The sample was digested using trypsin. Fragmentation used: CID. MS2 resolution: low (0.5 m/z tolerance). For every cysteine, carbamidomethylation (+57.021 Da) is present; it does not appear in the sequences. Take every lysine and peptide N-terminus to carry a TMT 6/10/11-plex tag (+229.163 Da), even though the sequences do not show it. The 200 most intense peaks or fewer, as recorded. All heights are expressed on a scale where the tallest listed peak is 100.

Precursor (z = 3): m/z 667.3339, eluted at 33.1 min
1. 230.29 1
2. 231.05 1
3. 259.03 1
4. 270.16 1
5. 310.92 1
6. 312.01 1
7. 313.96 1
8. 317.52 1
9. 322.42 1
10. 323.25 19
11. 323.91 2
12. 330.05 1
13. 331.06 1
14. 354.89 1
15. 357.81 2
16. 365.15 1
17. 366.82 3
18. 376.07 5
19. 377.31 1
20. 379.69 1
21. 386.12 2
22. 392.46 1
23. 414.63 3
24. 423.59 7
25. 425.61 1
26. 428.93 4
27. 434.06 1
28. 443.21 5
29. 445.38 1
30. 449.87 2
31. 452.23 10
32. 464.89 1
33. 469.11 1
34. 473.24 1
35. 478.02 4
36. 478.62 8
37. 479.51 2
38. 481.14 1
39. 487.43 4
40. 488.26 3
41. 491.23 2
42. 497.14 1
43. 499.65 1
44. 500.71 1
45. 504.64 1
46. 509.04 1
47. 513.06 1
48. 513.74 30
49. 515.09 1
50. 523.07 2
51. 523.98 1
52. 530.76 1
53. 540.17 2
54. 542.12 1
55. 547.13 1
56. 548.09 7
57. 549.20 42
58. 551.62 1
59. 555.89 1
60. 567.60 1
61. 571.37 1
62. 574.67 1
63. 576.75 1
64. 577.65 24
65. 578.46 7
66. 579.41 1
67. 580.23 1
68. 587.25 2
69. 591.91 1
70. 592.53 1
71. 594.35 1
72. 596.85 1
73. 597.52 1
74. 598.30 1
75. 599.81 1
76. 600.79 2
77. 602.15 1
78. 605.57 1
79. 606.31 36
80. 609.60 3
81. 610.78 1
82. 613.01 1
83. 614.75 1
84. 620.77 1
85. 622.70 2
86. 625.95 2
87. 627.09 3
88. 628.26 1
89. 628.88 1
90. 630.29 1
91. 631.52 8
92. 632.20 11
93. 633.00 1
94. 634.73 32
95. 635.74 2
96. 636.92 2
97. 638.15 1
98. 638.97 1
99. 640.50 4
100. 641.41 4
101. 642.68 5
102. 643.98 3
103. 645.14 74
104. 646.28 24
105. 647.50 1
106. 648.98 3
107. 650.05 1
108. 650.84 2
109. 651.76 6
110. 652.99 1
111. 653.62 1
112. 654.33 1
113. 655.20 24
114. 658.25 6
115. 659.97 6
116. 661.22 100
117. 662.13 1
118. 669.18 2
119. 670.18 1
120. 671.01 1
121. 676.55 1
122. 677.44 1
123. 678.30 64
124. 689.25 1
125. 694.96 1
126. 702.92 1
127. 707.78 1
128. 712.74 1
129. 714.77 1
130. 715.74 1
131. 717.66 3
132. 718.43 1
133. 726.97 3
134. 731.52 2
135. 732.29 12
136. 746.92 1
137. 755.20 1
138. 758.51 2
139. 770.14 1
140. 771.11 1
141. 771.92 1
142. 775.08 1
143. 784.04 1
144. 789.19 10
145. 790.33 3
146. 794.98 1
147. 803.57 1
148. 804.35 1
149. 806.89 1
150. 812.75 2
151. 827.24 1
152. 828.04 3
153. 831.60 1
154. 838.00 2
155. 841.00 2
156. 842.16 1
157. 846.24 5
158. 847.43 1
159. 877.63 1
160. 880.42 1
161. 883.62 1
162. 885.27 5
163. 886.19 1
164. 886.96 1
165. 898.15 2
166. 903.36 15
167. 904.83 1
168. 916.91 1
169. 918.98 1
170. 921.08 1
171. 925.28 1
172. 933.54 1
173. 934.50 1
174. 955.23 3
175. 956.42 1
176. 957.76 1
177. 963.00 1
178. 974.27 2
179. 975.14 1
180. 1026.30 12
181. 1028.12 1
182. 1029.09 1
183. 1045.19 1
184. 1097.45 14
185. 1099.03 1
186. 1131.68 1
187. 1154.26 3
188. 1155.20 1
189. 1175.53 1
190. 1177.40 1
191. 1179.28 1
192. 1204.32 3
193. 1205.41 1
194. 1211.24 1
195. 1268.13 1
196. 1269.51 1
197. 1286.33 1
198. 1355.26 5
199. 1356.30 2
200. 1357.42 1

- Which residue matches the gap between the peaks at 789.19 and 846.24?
  A difference of 57.05 is observed; it matches glycine (G), residue mass 57.02.

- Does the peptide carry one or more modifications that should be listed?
  No reportable modification.

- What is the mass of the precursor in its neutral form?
  1998.980 Da, calculated as (m/z − 1.00728) × 3.

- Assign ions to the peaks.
  y4++ at 323.25, y1 at 376.07, y7++ at 423.59, y8++ at 452.23, b9++ at 478.02, b10++ at 513.74, y3 at 548.09, b11++ at 549.20, b12++ at 577.65, b13++ at 606.31, b14++ at 634.73, y4 at 645.14, y4 isotope at 646.28, p-H2O+++ at 661.22, b15++ at 678.30, b16-H2O++ at 717.66, y5 at 732.29, y6 at 789.19, y6 isotope at 790.33, y7 at 846.24, y7 isotope at 847.43, y8-H2O at 885.27, y8-H2O isotope at 886.19, y8 at 903.36, b9 at 955.23, b9 isotope at 956.42, y9 at 974.27, y9 isotope at 975.14, b10 at 1026.30, b11 at 1097.45, b12 at 1154.26, b12 isotope at 1155.20, b15 at 1355.26, b15 isotope at 1356.30

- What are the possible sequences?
  YYGGGGGGGAAGGGSPGDK
Chance of being right: 99%

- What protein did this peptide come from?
  Brain-enriched guanylate kinase-associated protein (Begain, Q68EF6), residues 449 to 467.

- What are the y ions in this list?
  y1, y3, y4, y5, y6, y7, y8 and y9.

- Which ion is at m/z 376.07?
  It is y1 at m/z 376.07: the last residue (K), charge 1+.

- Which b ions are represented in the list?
  b9, b10, b11, b12, b13, b14 and b15.